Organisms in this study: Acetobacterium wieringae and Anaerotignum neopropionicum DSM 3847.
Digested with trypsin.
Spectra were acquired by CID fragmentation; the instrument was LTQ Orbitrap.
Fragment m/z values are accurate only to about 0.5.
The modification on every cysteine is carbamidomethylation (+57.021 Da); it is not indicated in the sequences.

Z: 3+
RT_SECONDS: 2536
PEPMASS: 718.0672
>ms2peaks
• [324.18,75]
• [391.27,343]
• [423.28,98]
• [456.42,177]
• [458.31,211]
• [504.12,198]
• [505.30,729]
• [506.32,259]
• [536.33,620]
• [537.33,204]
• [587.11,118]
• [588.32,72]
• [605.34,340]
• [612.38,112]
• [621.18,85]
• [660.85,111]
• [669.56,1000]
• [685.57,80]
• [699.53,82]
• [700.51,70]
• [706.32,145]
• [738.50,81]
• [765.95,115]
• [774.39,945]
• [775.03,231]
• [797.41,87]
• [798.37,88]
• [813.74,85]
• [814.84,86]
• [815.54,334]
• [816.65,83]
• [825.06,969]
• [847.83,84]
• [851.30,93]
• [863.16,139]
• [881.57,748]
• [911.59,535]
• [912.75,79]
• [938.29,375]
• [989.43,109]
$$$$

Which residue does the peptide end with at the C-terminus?
That is arginine (R).

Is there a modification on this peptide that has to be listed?
None to report.

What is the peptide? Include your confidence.
NYILTPLPSNQPENIGLIR (confidence 99%)

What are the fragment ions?
391.27 = b(3); 456.42 = y(8)^2; 458.31 = y(4); 605.34 = b(5); 621.18 = y(11)^2 or b(11)^2; 669.56 = y(12)^2; 685.57 = y(6); 774.39 = y(14)^2; 797.41 = b(7)-18 or y(7)-17; 798.37 = b(7)-17; 815.54 = b(7); 816.65 = b(7)+i; 825.06 = y(15)^2; 847.83 = b(15)^2; 881.57 = y(16)^2; 911.59 = y(8); 912.75 = y(8)+i; 938.29 = y(17)^2; 989.43 = b(18)^2

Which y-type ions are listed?
y4, y6, y8, y12, y14, y15, y16 and y17.